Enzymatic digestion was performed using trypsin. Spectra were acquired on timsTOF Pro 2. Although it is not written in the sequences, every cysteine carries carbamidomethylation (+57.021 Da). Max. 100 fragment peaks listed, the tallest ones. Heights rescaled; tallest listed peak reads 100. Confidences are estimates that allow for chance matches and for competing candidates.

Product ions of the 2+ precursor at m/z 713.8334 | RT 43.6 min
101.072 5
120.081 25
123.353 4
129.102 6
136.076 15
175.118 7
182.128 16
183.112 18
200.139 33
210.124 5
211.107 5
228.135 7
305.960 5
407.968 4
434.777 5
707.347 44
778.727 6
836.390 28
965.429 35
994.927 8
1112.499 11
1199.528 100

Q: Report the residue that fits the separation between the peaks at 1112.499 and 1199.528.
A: They sit 87.029 apart, and that matches serine (S) (residue mass 87.032).

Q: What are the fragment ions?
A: 175.12 [y1 +R], 707.35 [y6], 836.39 [y7 +E], 965.43 [y8 +E], 1112.50 [y9 +F], 1199.53 [y10 +S], 228.14 [b2 +QV], 210.12 [b2-H2O], 211.11 [b2-NH3], 101.07 [a1], 200.14 [a2], 120.08 [immonium F]

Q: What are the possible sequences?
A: QVSFEEGQEFAR
Confidence in the match: 99%

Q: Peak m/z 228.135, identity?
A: Identity of m/z 228.135: b2 - the first 2 residues (QV), charge 1+.

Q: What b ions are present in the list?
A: b2.

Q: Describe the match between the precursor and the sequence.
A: theoretical_mz=713.8335; error=-0.1 ppm.

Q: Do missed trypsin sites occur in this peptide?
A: None.